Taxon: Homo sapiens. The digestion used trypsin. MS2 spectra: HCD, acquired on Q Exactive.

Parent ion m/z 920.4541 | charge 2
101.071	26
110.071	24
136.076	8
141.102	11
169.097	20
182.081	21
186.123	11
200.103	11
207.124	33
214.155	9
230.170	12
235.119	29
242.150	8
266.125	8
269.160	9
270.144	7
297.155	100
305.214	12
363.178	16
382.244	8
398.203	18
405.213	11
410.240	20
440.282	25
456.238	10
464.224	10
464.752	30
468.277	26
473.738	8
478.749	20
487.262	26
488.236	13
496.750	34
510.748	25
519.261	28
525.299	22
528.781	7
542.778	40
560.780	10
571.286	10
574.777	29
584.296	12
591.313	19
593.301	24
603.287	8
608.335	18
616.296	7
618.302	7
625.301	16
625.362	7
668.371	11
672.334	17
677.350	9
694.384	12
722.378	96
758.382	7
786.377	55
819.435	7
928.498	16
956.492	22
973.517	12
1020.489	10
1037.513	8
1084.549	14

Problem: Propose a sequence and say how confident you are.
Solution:
1) (+304.21)-YGM(+15.99)NPHQTPAQLY 0.99

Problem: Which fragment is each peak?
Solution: y1 (182.081); y5 (591.313); b1 (468.277); b2 (525.299); b3 (672.334); b4 (786.377); b6 (1020.489); b6²⁺ (510.748); b7²⁺ (574.777); b8²⁺ (625.301); y3-H2O (405.213); y9-NH3 (1037.513); y9-NH3²⁺ (519.261); b3-CH4SO (608.335); b4-CH4SO (722.378); b5-CH4SO (819.435); b6-CH4SO (956.492); b7-CH4SO (1084.549); b8-H2O²⁺ (616.296); a1 (440.282); a4 (758.382); int. TPA (270.144); int. PAQ (297.155); int. PHQ (363.178); int. QTPA (398.203); int. PAQL (410.240); int. PHQT (464.224); immonium Q (101.071); immonium H (110.071); immonium Y (136.076); intact tag (305.214)

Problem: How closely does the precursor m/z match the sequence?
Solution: Error -0.5 ppm vs. calculated m/z 920.4546.

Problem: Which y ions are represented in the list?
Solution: y1 and y5.

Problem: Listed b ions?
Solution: b1, b2, b3, b4, b6, b7 and b8.

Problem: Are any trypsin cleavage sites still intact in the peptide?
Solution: The peptide contains none.